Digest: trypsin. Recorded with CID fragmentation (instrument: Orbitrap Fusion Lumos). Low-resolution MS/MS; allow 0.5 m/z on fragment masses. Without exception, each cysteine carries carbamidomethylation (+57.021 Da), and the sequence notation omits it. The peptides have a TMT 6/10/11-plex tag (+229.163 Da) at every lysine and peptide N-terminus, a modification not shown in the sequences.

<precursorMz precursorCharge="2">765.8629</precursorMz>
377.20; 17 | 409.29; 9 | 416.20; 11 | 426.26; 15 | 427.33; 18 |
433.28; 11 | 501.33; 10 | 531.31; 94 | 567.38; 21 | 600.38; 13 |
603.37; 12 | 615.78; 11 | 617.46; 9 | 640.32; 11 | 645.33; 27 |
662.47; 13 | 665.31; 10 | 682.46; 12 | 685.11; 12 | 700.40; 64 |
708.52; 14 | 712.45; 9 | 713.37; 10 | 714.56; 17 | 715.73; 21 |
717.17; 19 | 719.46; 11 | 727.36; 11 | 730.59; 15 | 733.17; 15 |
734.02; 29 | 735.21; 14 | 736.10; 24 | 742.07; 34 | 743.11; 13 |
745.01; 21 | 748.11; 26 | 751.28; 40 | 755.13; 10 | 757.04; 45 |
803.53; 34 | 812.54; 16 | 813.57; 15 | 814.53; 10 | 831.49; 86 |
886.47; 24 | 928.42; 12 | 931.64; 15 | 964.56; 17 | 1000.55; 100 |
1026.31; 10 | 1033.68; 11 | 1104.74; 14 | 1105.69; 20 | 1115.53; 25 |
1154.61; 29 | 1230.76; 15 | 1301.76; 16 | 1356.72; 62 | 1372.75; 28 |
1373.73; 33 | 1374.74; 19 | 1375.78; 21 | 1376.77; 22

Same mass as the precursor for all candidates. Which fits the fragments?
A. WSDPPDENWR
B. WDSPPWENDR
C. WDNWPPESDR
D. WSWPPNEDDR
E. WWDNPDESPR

C - WDNWPPESDR.

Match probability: 99%
Fragment assignments:
y3	377.20
b1	416.20
b2	531.31
y5	603.37
a3	617.46
b3	645.33
y6	700.40
p-H2O++	757.04
a4	803.53
b4	831.49
y7	886.47
b5	928.42
y8	1000.55
y9	1115.53
b7	1154.61
b9	1356.72